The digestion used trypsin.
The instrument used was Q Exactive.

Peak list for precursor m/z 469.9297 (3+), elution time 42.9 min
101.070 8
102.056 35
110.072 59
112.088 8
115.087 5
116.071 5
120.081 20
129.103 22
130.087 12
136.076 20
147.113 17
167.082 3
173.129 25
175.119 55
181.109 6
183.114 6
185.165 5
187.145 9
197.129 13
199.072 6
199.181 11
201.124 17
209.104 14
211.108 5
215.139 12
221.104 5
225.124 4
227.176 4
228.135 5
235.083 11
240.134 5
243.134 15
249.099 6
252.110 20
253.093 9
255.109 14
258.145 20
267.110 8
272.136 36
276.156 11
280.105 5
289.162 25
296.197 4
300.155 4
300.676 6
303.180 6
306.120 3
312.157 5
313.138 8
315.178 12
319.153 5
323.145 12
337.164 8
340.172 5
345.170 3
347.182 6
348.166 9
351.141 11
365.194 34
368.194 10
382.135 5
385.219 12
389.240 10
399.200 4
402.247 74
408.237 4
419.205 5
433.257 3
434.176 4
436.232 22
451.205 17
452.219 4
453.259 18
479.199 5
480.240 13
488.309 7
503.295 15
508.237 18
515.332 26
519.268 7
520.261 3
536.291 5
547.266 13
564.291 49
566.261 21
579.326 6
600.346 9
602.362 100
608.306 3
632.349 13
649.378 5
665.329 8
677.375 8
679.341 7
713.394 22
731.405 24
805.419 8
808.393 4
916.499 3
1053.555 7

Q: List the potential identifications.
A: INHAQLESLLNR, 99%

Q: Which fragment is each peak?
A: 175.12 y1; 289.16 y2; 402.25 y3; 515.33 y4; 602.36 y5; 731.41 y6; 228.14 b2; 365.19 b3; 436.23 b4; 564.29 b5; 677.38 b6; 272.14 y2-17; 385.22 y3-17; 713.39 y6-18; 211.11 b2-17; 347.18 b3-18; 348.17 b3-17; 419.21 b4-17; 547.27 b5-17; 408.24 a4; 649.38 a6; 173.13 int SL-28; 181.11 int HA-28; 183.11 int SL-18; 201.12 int SL; 209.10 int HA; 215.14 int LE-28; 225.12 int LE-18; 243.13 int LE; 252.11 int NH; 323.15 int NHA; 337.16 int HAQ; 451.21 int NHAQ; 101.07 imm(Q); 102.06 imm(E); 110.07 imm(H); 112.09 imm(R-17)
Likely co-fragmented peptide: IIEHDAIEVLEK, charge 3, m/z 470.26; its peaks: 147.11 y1; 227.18 b2; 276.16 y2; 389.24 y3; 488.31 y4; 608.31 b5; 679.34 b6; 916.50 y8; 1053.56 y9